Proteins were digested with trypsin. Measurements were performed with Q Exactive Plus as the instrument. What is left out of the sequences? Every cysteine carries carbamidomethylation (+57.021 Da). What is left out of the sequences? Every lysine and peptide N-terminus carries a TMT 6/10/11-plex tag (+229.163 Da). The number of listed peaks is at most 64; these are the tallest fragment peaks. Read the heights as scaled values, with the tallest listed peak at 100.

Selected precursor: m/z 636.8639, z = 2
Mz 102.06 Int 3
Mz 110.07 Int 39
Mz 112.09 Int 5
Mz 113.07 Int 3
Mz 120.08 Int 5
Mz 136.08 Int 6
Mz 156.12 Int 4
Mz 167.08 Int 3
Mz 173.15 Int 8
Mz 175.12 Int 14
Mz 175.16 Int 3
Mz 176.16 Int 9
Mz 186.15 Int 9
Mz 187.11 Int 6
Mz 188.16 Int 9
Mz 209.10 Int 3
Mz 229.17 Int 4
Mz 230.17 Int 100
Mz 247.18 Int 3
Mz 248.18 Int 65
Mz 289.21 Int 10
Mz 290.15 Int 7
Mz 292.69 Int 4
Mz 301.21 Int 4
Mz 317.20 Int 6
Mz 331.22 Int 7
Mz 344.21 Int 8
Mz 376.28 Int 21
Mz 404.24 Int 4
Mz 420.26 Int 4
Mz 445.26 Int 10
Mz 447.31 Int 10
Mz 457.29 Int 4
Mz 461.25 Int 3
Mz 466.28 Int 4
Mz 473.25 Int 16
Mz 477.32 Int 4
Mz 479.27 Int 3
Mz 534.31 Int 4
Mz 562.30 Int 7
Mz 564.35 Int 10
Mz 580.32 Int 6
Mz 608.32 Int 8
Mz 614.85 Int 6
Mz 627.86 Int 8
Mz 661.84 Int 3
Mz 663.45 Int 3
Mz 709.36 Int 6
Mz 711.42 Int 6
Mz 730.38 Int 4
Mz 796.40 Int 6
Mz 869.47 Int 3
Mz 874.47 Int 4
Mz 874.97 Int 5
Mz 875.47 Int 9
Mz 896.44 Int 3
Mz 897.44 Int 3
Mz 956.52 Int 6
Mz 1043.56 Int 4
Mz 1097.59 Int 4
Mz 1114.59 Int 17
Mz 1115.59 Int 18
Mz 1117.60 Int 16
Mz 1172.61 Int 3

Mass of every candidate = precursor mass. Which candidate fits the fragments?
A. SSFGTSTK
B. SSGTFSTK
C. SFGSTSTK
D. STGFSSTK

SSGTFSTK, option B. Matched b and y ions stand at 10 for A, 12 for B, 9 for C and 8 for D.

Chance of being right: 99%
Fragment matches: 120.08 -> immonium F | 230.17 -> intact tag | 289.21 -> a1 | 317.20 -> b1 | 376.28 -> y1 | 404.24 -> b2 | 461.25 -> b3 | 477.32 -> y2 | 534.31 -> a4 | 562.30 -> b4 | 564.35 -> y3 | 627.86 -> precursor-H2O++ | 709.36 -> b5 | 711.42 -> y4 | 796.40 -> b6 | 897.44 -> b7 | 956.52 -> y7